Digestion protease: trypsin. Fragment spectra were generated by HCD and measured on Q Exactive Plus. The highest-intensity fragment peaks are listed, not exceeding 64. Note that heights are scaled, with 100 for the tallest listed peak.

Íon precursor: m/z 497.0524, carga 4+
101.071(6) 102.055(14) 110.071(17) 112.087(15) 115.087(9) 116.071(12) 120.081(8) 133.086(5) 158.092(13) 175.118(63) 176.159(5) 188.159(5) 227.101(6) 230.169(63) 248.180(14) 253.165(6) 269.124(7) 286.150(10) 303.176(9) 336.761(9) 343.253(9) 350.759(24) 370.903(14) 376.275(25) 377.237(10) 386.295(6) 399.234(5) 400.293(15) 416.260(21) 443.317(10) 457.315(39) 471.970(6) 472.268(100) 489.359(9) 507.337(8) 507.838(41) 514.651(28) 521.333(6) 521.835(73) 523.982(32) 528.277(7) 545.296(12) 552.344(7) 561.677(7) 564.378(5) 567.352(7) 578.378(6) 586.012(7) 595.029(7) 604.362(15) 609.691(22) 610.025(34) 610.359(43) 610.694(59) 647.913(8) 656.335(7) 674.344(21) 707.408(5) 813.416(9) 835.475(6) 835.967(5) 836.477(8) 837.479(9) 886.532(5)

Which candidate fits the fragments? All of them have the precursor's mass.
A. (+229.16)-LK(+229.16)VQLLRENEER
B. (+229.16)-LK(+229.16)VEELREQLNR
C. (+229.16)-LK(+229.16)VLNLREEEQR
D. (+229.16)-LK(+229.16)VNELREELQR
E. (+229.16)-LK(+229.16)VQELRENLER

Choice D ((+229.16)-LK(+229.16)VNELREELQR). Matched b and y fragment ions: 5 for A, 5 for B, 7 for C, 14 for D and 5 for E.

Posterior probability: 0.99
Assigned peaks:
ion	m/z
y1	175.118
y2	303.176
y3	416.260
y5	674.344
y7(2+)	472.268
b1	343.253
b2(2+)	350.759
b3(2+)	400.293
b4(2+)	457.315
b5(2+)	521.835
b6(2+)	578.378
b9(3+)	523.982
b10(3+)	561.677
b11(3+)	604.362
y1-17	158.092
y2-17	286.150
y3-17	399.234
y4-17	528.277
y5-18	656.335
y6-17	813.416
b7-17(2+)	647.913
Q immonium	101.071
E immonium	102.055
R-17 immonium	112.087
cleaved tag	230.169